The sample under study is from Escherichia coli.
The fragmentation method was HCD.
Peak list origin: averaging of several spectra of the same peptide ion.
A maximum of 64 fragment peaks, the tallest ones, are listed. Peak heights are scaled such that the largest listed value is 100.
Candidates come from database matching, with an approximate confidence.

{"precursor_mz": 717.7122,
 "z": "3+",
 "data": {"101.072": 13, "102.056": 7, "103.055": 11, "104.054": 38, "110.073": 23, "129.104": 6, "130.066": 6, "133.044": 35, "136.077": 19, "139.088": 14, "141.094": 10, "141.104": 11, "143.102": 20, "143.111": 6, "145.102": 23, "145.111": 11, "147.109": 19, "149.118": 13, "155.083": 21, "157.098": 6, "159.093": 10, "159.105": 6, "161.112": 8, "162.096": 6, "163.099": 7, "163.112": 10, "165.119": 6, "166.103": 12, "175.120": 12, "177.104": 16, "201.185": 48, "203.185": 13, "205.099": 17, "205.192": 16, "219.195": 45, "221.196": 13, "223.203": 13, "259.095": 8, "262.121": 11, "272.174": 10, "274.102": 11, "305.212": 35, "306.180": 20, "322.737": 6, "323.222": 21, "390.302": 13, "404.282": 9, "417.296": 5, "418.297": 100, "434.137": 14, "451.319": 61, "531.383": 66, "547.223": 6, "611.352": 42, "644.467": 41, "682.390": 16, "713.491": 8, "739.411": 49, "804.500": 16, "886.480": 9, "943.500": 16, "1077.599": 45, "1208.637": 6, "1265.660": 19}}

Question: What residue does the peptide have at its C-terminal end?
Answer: Lysine, K.

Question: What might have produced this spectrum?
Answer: (itraq8)-IILC(cam)TGDMGFGAC(cam)K(itraq8)
Confidence: 99%

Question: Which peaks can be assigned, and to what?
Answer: 104.05 M immonium; 133.04 C(cam) immonium; 177.10 int. GF-CO; 205.10 int. GF; 262.12 int. GFG; 274.10 int. TGD; 305.21 cleaved tag; 306.18 y2++; 390.30 a1+; 418.30 b1+; 434.14 int. C(cam)TGD; 451.32 y1+; 531.38 b2+; 611.35 y2+; 644.47 b3+; 682.39 y3+; 739.41 y4+; 804.50 b4+; 886.48 y5+; 943.50 y6+; 1077.60 b7+; 1208.64 b8+; 1265.66 b9+

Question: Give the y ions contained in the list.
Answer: y1, y2, y3, y4, y5 and y6.

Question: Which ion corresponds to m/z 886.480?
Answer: Peak m/z 886.480 -> y5+: the last 5 residues (FGACK), charge 1+.

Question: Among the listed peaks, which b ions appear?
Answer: b1, b2, b3, b4, b7, b8 and b9.